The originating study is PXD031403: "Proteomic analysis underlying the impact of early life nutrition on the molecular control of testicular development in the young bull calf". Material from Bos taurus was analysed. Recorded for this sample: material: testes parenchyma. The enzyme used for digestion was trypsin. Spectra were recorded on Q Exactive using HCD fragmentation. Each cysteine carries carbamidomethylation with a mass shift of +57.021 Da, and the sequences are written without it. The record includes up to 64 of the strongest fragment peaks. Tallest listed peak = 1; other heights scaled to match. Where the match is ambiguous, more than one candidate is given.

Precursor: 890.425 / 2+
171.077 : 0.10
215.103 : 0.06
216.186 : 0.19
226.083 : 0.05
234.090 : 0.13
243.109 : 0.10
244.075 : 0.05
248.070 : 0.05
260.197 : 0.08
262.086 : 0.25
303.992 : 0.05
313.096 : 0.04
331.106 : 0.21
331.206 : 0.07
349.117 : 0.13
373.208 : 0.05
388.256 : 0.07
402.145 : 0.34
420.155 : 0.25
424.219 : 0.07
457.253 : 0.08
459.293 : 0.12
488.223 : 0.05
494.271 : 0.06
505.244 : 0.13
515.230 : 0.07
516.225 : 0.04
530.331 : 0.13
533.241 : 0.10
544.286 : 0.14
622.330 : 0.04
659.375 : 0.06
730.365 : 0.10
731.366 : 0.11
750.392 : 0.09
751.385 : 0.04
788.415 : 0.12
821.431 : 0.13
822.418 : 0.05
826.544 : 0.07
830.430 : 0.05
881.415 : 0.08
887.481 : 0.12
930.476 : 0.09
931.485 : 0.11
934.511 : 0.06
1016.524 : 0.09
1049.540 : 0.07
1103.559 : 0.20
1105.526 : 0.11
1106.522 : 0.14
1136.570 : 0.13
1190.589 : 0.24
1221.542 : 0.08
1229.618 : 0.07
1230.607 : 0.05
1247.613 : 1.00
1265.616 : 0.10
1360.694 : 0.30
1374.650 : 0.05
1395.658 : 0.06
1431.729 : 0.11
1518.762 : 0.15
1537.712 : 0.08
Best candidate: CTSALGSSEVEEAAQLK 99%
Chemical formula: C72H122N20O30S
Calculated monoisotopic mass: 1778.8356 Da
Intensity explained: 60%
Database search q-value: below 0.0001
Observed mass: 1778.835 Da
Interpreted peaks:
171.077 : 0.10 [none]
215.103 : 0.06 [none]
216.186 : 0.19 [none]
226.083 : 0.05 [none]
234.090 : 0.13 [a2]
243.109 : 0.10 [none]
244.075 : 0.05 [b2-H2O]
248.070 : 0.05 [none]
260.197 : 0.08 [y2]
262.086 : 0.25 [b2]
303.992 : 0.05 [none]
313.096 : 0.04 [none]
331.106 : 0.21 [b3-H2O]
331.206 : 0.07 [none]
349.117 : 0.13 [b3]
373.208 : 0.05 [internal TSAL]
388.256 : 0.07 [y3]
402.145 : 0.34 [b4-H2O]
420.155 : 0.25 [b4]
424.219 : 0.07 [none]
457.253 : 0.08 [none]
459.293 : 0.12 [y4]
488.223 : 0.05 [none]
494.271 : 0.06 [none]
505.244 : 0.13 [a5]
515.230 : 0.07 [b5-H2O]
516.225 : 0.04 [none]
530.331 : 0.13 [y5]
533.241 : 0.10 [b5]
544.286 : 0.14 [none]
622.330 : 0.04 [none]
659.375 : 0.06 [y6]
730.365 : 0.10 [none]
731.366 : 0.11 [none]
750.392 : 0.09 [none]
751.385 : 0.04 [none]
788.415 : 0.12 [y7]
821.431 : 0.13 [none]
822.418 : 0.05 [none]
826.544 : 0.07 [none]
830.430 : 0.05 [none]
881.415 : 0.08 [precursor-H2O++]
887.481 : 0.12 [y8]
930.476 : 0.09 [none]
931.485 : 0.11 [none]
934.511 : 0.06 [none]
1016.524 : 0.09 [y9]
1049.540 : 0.07 [none]
1103.559 : 0.20 [y10]
1105.526 : 0.11 [none]
1106.522 : 0.14 [none]
1136.570 : 0.13 [none]
1190.589 : 0.24 [y11]
1221.542 : 0.08 [none]
1229.618 : 0.07 [none]
1230.607 : 0.05 [none]
1247.613 : 1.00 [y12]
1265.616 : 0.10 [none]
1360.694 : 0.30 [y13]
1374.650 : 0.05 [none]
1395.658 : 0.06 [none]
1431.729 : 0.11 [y14]
1518.762 : 0.15 [y15]
1537.712 : 0.08 [none]
Probably mixed in: NQYDNDVTVWSPQGR (2+, m/z 889.91): 243.109 (b2), 457.253 (y4), 544.286 (y5), 730.365 (y6), 930.476 (y8)